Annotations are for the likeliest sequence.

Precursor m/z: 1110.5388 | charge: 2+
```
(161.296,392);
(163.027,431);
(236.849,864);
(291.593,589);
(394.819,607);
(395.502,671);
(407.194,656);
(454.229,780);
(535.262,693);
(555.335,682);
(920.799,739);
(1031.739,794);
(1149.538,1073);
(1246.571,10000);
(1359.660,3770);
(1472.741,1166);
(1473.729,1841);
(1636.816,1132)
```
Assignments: 454.23 PENL internal | 535.26 y4 | 1246.57 y11 | 1359.66 y12 | 1472.74 y13
Best candidate: MPENLYILPGDVDLDIC(+57.02)SR - 0.90
Monoisotopic mass: 2219.0602 Da | Precursor mass error: +1.3 ppm | Explained intensity: 61% | Cleavages seen: 4 of 18 | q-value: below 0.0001 | Protein match: AAA domain-containing protein (STM14_1428, A0A0F6B088) | Location: 122-140 | Protein's organism: Salmonella typhimurium | Measured neutral mass: 2219.063 Da | Residues the ladder does not order: M1-Y6, P9-D15, I16-R19

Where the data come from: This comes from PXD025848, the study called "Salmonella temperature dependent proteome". Taxonomy: Salmonella enterica subsp. enterica serovar Typhimurium str. 14028S. Conditions of this sample: strain: 14028s (NCTC 12023); genotype: wild type; material: whole cell lysate; treatment: growth temperature 20 °C; medium: LB medium. Cleaved with trypsin. Note that the instrument was Q Exactive.